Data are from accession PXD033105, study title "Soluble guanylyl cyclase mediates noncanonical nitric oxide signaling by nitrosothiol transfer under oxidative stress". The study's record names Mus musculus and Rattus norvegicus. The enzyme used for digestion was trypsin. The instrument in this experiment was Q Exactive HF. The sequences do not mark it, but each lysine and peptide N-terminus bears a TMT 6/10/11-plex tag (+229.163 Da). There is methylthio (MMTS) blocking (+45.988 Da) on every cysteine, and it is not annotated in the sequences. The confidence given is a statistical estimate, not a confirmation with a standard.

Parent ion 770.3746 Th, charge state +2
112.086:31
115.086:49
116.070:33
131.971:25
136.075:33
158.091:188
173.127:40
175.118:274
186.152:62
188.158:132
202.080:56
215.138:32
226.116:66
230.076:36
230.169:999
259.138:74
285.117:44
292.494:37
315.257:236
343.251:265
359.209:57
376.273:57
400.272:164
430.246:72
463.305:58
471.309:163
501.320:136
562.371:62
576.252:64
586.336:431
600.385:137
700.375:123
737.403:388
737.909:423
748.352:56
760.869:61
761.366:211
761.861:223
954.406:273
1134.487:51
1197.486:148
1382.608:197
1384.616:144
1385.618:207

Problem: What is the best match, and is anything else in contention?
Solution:
#1 LQDNCTNSITR - 99%

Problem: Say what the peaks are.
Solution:
- whole tag, 230.17
- b3, 586.34
- y1, 175.12
- y8, 954.41
- b1, 343.25
- a1, 315.26
- precursor-NH3++, 761.86
- precursor-H2O++, 761.37
- y1-NH3, 158.09
- b2, 471.31
- y10, 1197.49
- b4, 700.38
- y2-NH3, 259.14
- int. NS, 202.08
- int. DN, 230.08
- int. IT, 215.14
- Imm-R-NH3, 112.09

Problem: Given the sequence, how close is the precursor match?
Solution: The calculated m/z is 770.3765, so the error is -2.4 ppm.